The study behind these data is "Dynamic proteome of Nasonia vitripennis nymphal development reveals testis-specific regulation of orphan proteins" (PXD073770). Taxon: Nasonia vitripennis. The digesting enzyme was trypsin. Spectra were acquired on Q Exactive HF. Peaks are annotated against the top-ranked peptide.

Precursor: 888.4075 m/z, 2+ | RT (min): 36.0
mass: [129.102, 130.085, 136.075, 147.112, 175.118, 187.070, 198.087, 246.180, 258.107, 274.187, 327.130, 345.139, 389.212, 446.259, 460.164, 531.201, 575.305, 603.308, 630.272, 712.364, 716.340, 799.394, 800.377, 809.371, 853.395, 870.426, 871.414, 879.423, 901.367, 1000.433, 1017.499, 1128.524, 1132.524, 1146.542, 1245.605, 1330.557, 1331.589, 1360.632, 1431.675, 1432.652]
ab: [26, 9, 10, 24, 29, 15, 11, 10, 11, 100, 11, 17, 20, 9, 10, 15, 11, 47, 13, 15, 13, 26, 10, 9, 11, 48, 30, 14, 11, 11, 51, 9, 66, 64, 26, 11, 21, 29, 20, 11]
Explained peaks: {"y1-H2O+": 129.102, "y1-NH3+": 130.085, "y1+": 147.112, "int GE": 187.070, "b3-H2O+": 198.087, "y2+": 246.180, "int GEA": 258.107, "b4-H2O+": 327.130, "b4+": 345.139, "y4+": 446.259, "b6+": 531.201, "y5+": 575.305, "b7+": 630.272, "y6+": 712.364, "y13++": 716.340, "y7+": 799.394, "y15-H2O++": 800.377, "y15++": 809.371, "y8-NH3+": 853.395, "y8+": 870.426, "y9+": 1017.499, "y10-H2O+": 1128.524, "y10+": 1146.542, "y11+": 1245.605, "b13+": 1330.557, "y12+": 1360.632, "y13+": 1431.675}
Match: ASGEADVEFASHEEAVK
Confidence: 99%
Molecular formula: C75H114N20O30
Calculated monoisotopic mass: 1774.8010 Da
Error: -0.3 ppm
Intensity explained: 58%
Bond coverage: 13 of 16
Residues the ladder does not order: A1-S2, G3-E4, E14-A15